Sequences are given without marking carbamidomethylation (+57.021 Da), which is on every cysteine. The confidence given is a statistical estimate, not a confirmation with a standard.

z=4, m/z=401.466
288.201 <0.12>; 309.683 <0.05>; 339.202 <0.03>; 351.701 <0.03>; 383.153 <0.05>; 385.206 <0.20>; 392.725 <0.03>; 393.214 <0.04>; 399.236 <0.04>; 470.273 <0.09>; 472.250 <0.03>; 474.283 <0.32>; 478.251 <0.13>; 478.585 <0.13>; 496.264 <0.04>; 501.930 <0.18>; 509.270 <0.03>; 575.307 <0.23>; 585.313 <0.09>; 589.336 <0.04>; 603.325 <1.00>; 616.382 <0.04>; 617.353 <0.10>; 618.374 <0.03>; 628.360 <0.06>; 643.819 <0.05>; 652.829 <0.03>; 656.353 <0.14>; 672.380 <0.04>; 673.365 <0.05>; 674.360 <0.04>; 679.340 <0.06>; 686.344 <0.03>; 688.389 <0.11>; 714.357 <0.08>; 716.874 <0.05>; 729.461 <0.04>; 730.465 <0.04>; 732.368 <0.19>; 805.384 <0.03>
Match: VASIREEAESRLDK, 90%
PTMs: none
Calculated mass: 1601.8373 Da
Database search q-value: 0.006
Marked peaks:
mz,ion
309.683,y5^2
393.214,b7^2
478.251,y12^3
478.585,y12^3 iso1
501.930,y13^3
673.365,y11^2
716.874,y12^2

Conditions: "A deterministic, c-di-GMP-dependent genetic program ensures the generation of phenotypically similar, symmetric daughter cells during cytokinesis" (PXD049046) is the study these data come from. The specimen is from Myxococcus xanthus. Sample conditions: material: cells; treatment: biotin 100 µM and cephalexin 35 µg/ml; time: 4 h; medium: 1% CTT liquid medium; extract: streptavidin enrichment of biotinylated proteins, on-bead tryptic digest. The digest was prepared with trypsin. How were the spectra acquired? On Orbitrap Exploris 480, using HCD.